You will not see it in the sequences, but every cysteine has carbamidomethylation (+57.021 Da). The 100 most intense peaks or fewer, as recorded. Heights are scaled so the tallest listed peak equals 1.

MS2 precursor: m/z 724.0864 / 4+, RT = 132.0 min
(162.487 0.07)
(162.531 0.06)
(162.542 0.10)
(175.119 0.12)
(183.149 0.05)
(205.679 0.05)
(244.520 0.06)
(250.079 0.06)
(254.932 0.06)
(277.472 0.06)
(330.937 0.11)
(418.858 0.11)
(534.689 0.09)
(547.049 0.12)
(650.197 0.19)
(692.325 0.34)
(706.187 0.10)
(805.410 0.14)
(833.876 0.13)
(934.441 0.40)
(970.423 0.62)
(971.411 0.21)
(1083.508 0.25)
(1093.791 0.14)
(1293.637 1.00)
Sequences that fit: {"DGKDYIIEVM(+15.99)DSSMPLIGEHVEEDR": 0.55, "DGKDYIIEVMDSSM(+15.99)PLIGEHVEEDR": 0.35}
Observed mass: 2892.316 Da
Interpreted peaks for the first candidate:
175.119  y1+
692.325  b6+
805.410  b7+
970.423  y8+
1083.508  y9+
1293.637  y11+

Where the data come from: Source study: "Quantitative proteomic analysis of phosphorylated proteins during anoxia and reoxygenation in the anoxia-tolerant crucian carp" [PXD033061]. Source organism: Carassius carassius. Recorded for this sample: material: brain; extract: phosphopeptides (TiO2 enrichment). The digest was prepared with trypsin. The data come from Q Exactive.